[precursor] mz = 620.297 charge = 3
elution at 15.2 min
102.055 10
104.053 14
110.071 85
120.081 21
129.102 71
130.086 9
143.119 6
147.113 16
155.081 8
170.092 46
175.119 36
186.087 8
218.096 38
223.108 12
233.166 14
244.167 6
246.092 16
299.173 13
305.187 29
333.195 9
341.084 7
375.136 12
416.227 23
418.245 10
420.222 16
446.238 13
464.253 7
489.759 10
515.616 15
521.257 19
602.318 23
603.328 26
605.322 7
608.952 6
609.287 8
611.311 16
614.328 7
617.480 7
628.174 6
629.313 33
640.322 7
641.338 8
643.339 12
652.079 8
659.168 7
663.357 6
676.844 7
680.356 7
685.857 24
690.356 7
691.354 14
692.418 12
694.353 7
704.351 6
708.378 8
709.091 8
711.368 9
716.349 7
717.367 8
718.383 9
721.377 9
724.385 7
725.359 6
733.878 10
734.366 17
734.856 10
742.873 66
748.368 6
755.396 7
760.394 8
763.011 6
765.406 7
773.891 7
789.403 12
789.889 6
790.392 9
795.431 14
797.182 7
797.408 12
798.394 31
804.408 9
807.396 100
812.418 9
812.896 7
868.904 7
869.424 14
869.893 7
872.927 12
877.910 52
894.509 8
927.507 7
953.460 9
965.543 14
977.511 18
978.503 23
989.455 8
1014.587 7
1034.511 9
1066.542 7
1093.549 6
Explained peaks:
y1	147.113
y3	305.187
y5	521.257
y8	927.507
y8^2	464.253
y11^2	629.313
y12^2	685.857
y13^2	742.873
y14^2	807.396
y15^2	872.927
b2	246.092
b3	375.136
y1-H2O	129.102
y1-NH3	130.086
y12-H2O^2	676.844
y13-H2O^2	733.878
y13-NH3^2	734.366
y14-H2O^2	798.394
a2	218.096
Imm-E	102.055
Imm-M	104.053
Imm-H	110.071
Peptide: NMENLTNDRLHTN(+0.98)GTK
Certainty: 98%
Modifications: deamidation on N13 | Calculated mass: 1857.8639 Da | Cleavages seen: 9 of 15 | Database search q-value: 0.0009 | Protein's organism: Akkermansia muciniphila | Observed mass: 1857.869 Da | Residues the ladder does not order: T6-D8, R9-H11, T12-N13, G14-T15

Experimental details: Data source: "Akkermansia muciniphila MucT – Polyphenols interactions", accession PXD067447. The sample is from Akkermansia muciniphila ATCC BAA-835. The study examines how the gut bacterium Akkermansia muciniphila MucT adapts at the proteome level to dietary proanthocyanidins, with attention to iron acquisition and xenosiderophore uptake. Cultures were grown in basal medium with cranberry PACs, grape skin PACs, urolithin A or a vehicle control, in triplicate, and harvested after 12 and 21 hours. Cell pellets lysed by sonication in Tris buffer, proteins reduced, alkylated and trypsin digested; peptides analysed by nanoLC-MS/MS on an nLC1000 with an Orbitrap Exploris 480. The proteins had been digested by trypsin. Tandem mass spectra were obtained on Orbitrap Exploris 480 by means of HCD fragmentation.